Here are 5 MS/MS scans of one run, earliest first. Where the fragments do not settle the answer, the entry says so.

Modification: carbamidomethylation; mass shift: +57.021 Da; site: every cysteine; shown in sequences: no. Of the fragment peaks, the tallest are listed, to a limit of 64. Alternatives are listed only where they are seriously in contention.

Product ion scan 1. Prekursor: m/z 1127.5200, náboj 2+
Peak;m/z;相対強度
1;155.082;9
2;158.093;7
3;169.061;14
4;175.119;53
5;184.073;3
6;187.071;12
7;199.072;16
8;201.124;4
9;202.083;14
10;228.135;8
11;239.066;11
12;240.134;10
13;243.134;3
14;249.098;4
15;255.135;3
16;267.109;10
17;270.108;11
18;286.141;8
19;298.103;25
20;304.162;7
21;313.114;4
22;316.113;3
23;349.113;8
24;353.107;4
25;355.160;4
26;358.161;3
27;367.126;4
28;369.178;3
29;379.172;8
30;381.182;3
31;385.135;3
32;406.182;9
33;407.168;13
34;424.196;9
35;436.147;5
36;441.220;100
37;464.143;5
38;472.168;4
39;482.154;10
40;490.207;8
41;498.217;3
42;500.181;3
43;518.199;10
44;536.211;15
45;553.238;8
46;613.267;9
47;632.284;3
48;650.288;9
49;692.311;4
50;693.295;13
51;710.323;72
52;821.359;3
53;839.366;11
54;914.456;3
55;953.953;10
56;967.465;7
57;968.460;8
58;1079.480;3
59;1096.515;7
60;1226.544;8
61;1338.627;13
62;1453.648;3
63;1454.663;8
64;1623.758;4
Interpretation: EGESNLGLDLEEKEPGDHER as its M+1 isotope
Match probability: 90%
Mods: none; Molecular formula: C92H145N27O39; Order not shown by the fragments: E1-G2, S4-L6, G7-L8, L10-E11, G16-D17
Fragment assignments: 155.082 int(PG); 158.093 y1-NH3; 169.061 b2-H2O; 175.119 y1; 184.073 int(SN-H2O); 187.071 b2; 202.083 int(SN); 228.135 int(NL); 243.134 int(LE); 249.098 int(HE-H2O); 267.109 int(HE); 270.108 int(PGD); 286.141 int(GLD); 298.103 b3-H2O; 304.162 y2; 316.113 b3; 358.161 int(DLE); 385.135 b4-H2O; 407.168 int(PGDH); 424.196 y3-NH3; 441.220 y3; 536.211 int(PGDHE); 613.267 y5; 692.311 y6-H2O; 693.295 y6-NH3; 710.323 y6; 821.359 y7-H2O; 839.366 y7; 967.465 y8; 1079.480 y9-NH3; 1096.515 y9; 1338.627 y11; 1453.648 y12; 1454.663 y12 isotope; 1623.758 y14

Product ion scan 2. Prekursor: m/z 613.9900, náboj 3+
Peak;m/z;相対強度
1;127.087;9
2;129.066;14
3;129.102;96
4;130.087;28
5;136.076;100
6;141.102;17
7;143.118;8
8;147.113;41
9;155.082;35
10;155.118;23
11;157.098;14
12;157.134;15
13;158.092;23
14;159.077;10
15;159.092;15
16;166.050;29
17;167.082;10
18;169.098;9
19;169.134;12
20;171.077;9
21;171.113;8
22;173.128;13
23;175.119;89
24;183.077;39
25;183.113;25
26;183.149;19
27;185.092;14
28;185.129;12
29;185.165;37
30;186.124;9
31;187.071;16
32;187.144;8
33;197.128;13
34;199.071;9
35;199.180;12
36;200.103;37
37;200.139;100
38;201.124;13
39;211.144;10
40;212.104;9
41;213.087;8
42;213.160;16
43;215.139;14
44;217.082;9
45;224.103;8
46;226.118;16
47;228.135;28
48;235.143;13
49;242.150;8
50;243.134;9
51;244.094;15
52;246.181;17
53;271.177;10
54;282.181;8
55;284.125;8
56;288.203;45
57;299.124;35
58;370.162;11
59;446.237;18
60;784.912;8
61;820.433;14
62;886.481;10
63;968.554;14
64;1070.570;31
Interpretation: AQAGEGVRPSPMQLELR as its M+1 isotope
Match probability: 90%
Mods: none; Molecular formula: C77H131N25O25S; Order not shown by the fragments: A1-Q2, G4-R8, P9-S10, P11-E15
Fragment assignments: 158.092 y1-NH3; 175.119 y1; 183.077 b2-NH3; 200.103 b2; 244.094 int(GEG); 271.177 y2-NH3; 288.203 y2; 784.912 y14++; 820.433 y15++; 886.481 y7; 1070.570 y9

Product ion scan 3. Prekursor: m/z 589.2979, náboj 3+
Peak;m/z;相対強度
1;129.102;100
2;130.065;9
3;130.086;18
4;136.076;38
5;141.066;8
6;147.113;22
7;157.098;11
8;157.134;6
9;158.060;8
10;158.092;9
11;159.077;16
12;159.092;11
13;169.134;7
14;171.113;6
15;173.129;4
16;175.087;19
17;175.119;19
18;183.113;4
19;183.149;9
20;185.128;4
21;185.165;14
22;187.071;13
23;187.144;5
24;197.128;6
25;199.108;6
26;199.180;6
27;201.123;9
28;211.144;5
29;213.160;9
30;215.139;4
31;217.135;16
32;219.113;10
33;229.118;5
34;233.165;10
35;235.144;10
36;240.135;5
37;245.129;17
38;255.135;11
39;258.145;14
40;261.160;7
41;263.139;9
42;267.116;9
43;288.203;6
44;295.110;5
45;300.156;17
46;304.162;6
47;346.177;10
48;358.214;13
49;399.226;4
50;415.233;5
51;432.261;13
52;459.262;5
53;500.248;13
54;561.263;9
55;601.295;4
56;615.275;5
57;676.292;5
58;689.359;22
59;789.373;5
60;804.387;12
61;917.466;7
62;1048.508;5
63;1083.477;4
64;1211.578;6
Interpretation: GVN[Deamidated]AIVYMIDAADREK
Match probability: 98%
Mods: deamidation on N3; Molecular formula: C76H124N20O26S; Precursor mass error: +0.1 ppm; Order not shown by the fragments: G1-V2, N3-V6, A11-D13, R14-E15
Fragment assignments: 129.102 a2; 130.086 y1-NH3; 136.076 Imm-Y; 147.113 y1; 157.098 b2; 258.145 y2-H2O; 300.156 int(N[Deamidated]AI); 399.226 int(VN[Deamidated]AI); 415.233 y3-NH3; 432.261 y3; 601.295 y5-NH3; 689.359 y6; 804.387 y7; 917.466 y8; 1048.508 y9; 1211.578 y10

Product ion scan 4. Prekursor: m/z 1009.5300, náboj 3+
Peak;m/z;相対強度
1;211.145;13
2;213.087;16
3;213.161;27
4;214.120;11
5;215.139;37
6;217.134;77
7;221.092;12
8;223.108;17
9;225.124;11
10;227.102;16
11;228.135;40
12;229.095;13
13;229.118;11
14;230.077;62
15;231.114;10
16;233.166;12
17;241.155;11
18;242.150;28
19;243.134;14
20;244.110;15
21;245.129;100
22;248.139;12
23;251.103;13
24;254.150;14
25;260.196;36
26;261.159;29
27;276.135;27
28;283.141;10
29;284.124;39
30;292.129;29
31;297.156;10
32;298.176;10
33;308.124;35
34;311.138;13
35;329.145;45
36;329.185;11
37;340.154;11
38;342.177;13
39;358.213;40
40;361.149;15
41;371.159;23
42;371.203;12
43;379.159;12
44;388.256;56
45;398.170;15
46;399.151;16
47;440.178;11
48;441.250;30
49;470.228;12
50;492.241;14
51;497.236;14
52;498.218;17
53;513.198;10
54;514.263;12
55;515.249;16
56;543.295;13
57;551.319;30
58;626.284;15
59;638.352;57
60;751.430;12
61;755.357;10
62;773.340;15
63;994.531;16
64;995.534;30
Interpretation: SVDNVQFLPFLTTEVNNLGWLSYGALK as its M+1 isotope
Match probability: 90%
Mods: none; Molecular formula: C141H213N33O41; Order not shown by the fragments: S1-V5, Q6-L18, G19-W20, G24-A25, L26-K27
Fragment assignments: 242.150 int(GAL); 260.196 y2; 284.124 b3-H2O; 292.129 int(YGA); 308.124 int(SYG); 329.145 int(VDN); 342.177 int(NVQ); 358.213 int(FLP); 379.159 int(SYGA); 388.256 y4; 398.170 b4-H2O; 399.151 b4-NH3; 497.236 b5-H2O; 498.218 b5-NH3; 515.249 b5; 551.319 y5; 626.284 b6-NH3; 638.352 y6; 751.430 y7; 773.340 b7-NH3; 994.531 y9; 995.534 y9 isotope

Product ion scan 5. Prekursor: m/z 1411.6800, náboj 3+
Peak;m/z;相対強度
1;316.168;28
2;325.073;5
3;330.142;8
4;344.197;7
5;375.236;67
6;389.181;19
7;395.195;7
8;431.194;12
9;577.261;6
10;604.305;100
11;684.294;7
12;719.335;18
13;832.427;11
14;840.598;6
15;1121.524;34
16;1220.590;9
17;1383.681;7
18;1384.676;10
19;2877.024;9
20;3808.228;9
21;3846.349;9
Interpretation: MALFQTPSYTQPYQGSSVTLSTEAFLYVGTMLDGGDLSR as its M+1 isotope
Match probability: 55%
Also possible: other (45%)
Fragment assignments: 316.168 b3; 375.236 y3; 389.181 int(QPY); 577.261 int(PSYTQ); 604.305 y6; 719.335 y7; 832.427 y8; 1121.524 y11; 1220.590 y12; 1383.681 y13; 1384.676 y13 isotope

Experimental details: Taxonomy: Homo sapiens. The study asks whether protein cargo in exosomes stays ubiquitylated, by profiling the proteome and ubiquitylation sites of human urinary exosomes. Exosome proteins were fractionated and analysed as a total proteome. Ubiquitin-remnant peptides were enriched by immunoprecipitation to map ubiquitylation sites and linkage types. Protein digestion was performed with trypsin. Precursors were fragmented using HCD.